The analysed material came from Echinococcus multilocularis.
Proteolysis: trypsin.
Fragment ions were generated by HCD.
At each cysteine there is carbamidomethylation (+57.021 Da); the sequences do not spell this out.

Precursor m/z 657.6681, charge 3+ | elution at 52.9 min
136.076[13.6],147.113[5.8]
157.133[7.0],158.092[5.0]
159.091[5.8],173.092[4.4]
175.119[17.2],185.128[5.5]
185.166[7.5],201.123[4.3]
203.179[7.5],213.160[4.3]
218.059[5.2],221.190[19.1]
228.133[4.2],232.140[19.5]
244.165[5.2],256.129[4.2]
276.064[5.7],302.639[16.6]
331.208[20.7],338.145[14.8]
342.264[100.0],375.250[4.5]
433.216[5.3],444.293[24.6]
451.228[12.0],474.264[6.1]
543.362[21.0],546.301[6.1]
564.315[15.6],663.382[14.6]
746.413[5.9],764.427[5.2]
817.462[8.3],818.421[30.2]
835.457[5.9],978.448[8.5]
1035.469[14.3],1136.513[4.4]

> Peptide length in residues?
Residues: 18.

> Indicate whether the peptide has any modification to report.
No.

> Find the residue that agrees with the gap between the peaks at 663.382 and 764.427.
Observed 101.045, residue mass 101.048, matched to threonine (T).

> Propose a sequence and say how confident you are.
EAHILVTATGCCDVIVGR
Match probability: 0.90
Next best: none

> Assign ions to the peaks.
{"y7": 818.421, "y4": 444.293, "y5": 543.362, "y3": 331.208, "y2": 232.140, "y1": 175.119, "b5": 564.315, "b3": 338.145, "b6": 663.382, "y9": 1035.469, "b4": 451.228, "y8": 978.448, "b8-H2O": 817.462, "internal LV-CO": 185.166, "b5-H2O": 546.301, "b7-H2O": 746.413, "internal CD": 276.064, "b4-H2O": 433.216, "internal GC": 218.059, "b7": 764.427, "y1-NH3": 158.092, "a2": 173.092, "y10": 1136.513, "internal VT": 201.123, "internal LV": 213.160}

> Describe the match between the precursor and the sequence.
Expected m/z 657.6644; deviation +5.6 ppm.

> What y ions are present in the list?
y1, y2, y3, y4, y5, y7, y8, y9 and y10.

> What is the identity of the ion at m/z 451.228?
The peak at m/z 451.228 comes from b4, that is, the first 4 residues (EAHI), charge 1+.

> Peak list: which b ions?
b3, b4, b5, b6 and b7.